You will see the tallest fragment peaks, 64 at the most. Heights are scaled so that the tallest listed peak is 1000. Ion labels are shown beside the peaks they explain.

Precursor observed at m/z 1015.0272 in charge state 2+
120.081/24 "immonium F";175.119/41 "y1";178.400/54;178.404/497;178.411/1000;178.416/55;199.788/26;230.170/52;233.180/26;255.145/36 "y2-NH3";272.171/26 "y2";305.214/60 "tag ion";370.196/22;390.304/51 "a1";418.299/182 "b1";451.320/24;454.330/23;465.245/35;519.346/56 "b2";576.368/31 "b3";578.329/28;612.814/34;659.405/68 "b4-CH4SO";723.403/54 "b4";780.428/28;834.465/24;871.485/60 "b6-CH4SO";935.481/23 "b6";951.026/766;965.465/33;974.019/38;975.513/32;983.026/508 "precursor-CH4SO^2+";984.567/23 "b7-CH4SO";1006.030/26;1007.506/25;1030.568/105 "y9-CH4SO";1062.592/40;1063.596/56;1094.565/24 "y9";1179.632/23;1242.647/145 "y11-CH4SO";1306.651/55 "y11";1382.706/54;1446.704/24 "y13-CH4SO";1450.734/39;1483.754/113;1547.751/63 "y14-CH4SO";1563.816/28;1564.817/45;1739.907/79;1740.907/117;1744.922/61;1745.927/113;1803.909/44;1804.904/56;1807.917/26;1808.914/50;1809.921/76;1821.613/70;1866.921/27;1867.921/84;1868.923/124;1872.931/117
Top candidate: [TMTpro]-LTGM[Oxidation]PDLTLSFM[Oxidation]NPR [90%]
Modified residues: a TMTpro tag on the N-terminus, oxidation on M4 and oxidation on M12 | Error: +2.6 ppm | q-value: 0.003 | Protein match: AP-3 complex subunit mu-2 (AP3M2, P53677) | Protein positions: 212-226 | Organism: Homo sapiens

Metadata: Sample organism: Homo sapiens. Peptides were generated by digestion with trypsin. The mass spectrometer used was Orbitrap Fusion Lumos, with HCD as the fragmentation method.